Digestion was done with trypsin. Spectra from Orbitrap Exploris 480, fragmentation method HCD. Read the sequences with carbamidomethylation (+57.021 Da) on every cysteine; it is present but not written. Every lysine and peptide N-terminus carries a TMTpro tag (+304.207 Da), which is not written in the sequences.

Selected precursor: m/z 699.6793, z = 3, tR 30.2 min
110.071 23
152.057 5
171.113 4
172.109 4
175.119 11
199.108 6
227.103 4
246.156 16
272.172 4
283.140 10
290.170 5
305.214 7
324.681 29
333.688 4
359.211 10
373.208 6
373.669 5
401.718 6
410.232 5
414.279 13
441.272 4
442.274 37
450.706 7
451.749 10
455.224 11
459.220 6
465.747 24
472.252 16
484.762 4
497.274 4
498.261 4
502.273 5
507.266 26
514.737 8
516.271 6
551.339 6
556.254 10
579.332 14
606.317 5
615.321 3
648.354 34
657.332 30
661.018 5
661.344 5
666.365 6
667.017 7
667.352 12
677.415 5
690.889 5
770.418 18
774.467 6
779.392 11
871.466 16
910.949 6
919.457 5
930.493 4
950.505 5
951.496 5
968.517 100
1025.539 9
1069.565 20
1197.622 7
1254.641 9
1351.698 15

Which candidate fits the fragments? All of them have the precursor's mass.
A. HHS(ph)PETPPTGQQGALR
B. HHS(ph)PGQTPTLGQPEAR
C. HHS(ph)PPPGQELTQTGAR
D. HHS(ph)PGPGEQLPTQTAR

HHS(ph)PGQTPTLGQPEAR, choice B. Matched ions (b and y): 7 for A, 18 for B, 8 for C and 10 for D.

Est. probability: 99%
Interpreted peaks: immonium H at 110.071 | LG internal at 171.113 | y1 at 175.119 | TP internal at 199.108 | PE internal at 227.103 | y2 at 246.156 | PGQ internal at 283.140 | b2++ at 290.170 | cleaved tag at 305.214 | b3-H3PO4++ at 324.681 | b4-H3PO4++ at 373.208 | b3++ at 373.669 | b5-H3PO4++ at 401.718 | a1 at 414.279 | b1 at 442.274 | b5++ at 450.706 | y4-NH3 at 455.224 | b6-H3PO4++ at 465.747 | y4 at 472.252 | y9++ at 484.762 | PTLGQ internal at 497.274 | b6++ at 514.737 | b7-H3PO4++ at 516.271 | a2 at 551.339 | b7-H2O++ at 556.254 | b2 at 579.332 | b9-H3PO4++ at 615.321 | b3-H3PO4 at 648.354 | y6 at 657.332 | p-H3PO4+++ at 667.017 | y13-H2O++ at 667.352 | y7 at 770.418 | y15-H3PO4++ at 779.392 | y8 at 871.466 | b6-H3PO4 at 930.493 | y9-H2O at 950.505 | y9-NH3 at 951.496 | y9 at 968.517 | y10 at 1069.565 | y11 at 1197.622 | y12 at 1254.641 | y13 at 1351.698